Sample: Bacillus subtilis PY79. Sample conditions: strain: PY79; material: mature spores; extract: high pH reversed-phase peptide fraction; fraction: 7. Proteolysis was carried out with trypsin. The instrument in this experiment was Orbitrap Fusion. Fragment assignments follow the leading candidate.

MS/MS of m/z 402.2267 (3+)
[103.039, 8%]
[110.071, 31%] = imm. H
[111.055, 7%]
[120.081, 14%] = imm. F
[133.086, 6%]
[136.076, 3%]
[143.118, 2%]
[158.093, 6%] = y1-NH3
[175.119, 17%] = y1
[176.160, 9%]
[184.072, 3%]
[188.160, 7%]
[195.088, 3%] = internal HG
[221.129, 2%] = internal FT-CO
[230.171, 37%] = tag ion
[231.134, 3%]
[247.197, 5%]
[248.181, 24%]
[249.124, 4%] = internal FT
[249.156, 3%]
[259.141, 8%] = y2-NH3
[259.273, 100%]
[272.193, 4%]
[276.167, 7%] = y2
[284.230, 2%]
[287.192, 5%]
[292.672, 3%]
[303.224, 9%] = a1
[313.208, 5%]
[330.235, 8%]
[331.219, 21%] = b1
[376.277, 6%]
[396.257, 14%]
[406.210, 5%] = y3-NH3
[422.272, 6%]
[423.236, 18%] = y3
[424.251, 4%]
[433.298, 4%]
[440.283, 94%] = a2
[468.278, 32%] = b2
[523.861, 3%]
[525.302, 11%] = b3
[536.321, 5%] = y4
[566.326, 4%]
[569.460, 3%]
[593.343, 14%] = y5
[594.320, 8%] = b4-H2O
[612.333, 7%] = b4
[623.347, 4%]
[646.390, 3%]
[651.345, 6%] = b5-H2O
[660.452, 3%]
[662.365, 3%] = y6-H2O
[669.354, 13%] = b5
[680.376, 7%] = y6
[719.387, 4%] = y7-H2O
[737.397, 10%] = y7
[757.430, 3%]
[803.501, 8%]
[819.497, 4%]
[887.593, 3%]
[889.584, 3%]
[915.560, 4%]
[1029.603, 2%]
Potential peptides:
  [+229.1629]-THGSGLFTR | 0.99
Mods: a TMT 6/10/11-plex tag on the N-terminus
Chemical formula: C50[13C]4H86N15[15N]O15
Precursor error: +1.6 ppm
Share of listed intensity explained: 58%
Bonds covered: 8 of 8
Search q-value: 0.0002
Source protein: Polyribonucleotide nucleotidyltransferase (pnp, P50849)
Location: 338-346
Protein's organism: Bacillus subtilis
Neutral mass: 1203.658 Da
Stretches of unproven order: none